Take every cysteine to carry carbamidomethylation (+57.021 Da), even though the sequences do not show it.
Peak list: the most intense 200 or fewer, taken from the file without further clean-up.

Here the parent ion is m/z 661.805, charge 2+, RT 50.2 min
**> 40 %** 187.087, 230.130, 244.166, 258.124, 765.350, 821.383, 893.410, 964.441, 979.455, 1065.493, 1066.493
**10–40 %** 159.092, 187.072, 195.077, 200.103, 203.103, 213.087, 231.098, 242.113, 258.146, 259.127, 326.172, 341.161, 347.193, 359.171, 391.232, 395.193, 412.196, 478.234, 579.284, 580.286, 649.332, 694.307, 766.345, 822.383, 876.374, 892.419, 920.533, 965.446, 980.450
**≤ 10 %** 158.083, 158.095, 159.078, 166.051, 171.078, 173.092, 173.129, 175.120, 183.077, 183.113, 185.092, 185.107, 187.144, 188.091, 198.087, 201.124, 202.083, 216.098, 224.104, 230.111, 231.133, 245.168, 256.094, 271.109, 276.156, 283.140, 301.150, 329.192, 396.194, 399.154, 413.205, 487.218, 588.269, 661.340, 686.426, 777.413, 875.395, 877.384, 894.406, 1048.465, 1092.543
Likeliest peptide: AWTAQADTMAEK
Reliability: 0.99
Calculated mass: 1321.5973 Da
Explained intensity: 57%
Cleavages seen: 9 of 11
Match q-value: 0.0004
Order not fixed by the main ion series: A1-W2, E11-K12
Identified fragments: b2 at 258.124 | y10 at 1065.493 | a2 at 230.130 | y7 at 765.350 | y9 at 964.441 | y8 at 893.410 | y10 M+1 at 1066.493 | y5 at 579.284 | y6 at 694.307 | y8-NH3 at 876.374 | b3-H2O at 341.161 | imm W at 159.092 | y3 at 347.193 | y9 M+1 at 965.446 | b3 at 359.171 | y4 at 478.234 | y5 M+1 at 580.286 | int. AD at 187.072 | b4-H2O at 412.196 | int. AQ at 200.103 | y2-H2O at 258.146 | b2 M+1 at 259.127 | int. TAQ-H2O at 283.140 | int. TA at 173.092 | y8 M+1 at 894.406 | y2 at 276.156 | y10-NH3 at 1048.465 | y8-H2O at 875.395 | y8-NH3 M+1 at 877.384 | int. TAQ at 301.150 | int. AD-CO at 159.078 | a2 M+1 at 231.133

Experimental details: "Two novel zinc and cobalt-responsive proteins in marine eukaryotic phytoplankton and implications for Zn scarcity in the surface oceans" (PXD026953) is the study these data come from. The sample: organism: Thalassiosira pseudonana; strain: CCMP1335; material: whole cells; treatment: cobalt added (no zinc); time: log phase; medium: EDTA-buffered trace metal seawater medium. Digest: trypsin. Mass spectrometer used: Q Exactive.